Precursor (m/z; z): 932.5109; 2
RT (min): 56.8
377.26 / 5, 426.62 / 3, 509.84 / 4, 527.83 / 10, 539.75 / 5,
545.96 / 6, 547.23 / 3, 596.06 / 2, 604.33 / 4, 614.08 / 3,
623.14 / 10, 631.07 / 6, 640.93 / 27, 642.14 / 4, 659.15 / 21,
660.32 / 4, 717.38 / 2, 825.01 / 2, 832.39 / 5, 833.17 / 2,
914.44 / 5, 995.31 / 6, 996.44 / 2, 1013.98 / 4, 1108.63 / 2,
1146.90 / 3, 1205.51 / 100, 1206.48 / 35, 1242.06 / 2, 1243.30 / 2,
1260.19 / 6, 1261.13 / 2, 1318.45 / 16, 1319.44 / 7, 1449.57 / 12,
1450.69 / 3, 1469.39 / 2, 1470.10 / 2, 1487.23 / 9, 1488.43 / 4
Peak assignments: {"y3": 377.26, "b5-H2O": 527.83, "y5": 547.23, "y6": 604.33, "b6-H2O": 640.93, "b6": 659.15, "b6 M+1": 660.32, "y7": 717.38, "y8": 832.39, "y9": 995.31, "y9 M+1": 996.44, "y11": 1205.51, "y11 M+1": 1206.48, "y12": 1318.45, "y12 M+1": 1319.44, "y13": 1449.57, "y13 M+1": 1450.69}
Interpretation: LTSIMLPLYDIGAVAMR, 0.99
Modified residues: none
Formula: C84H142N20O23S2
Calculated monoisotopic mass: 1862.9998 Da
Precursor error: +4.0 ppm
Bonds covered: 9 of 16
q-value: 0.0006

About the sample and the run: Biological source: Trichococcus patagoniensis. Experimental condition: strain: DSM 18806T; material: cells; treatment: growth at 0 °C; extract: French press lysate, in-gel tryptic digest; fraction: gel slice c. Digestion was done with trypsin. Fragmentation was carried out by CID, with LTQ Orbitrap as the instrument. Fragments were measured at unit resolution, so match them within 0.5 m/z.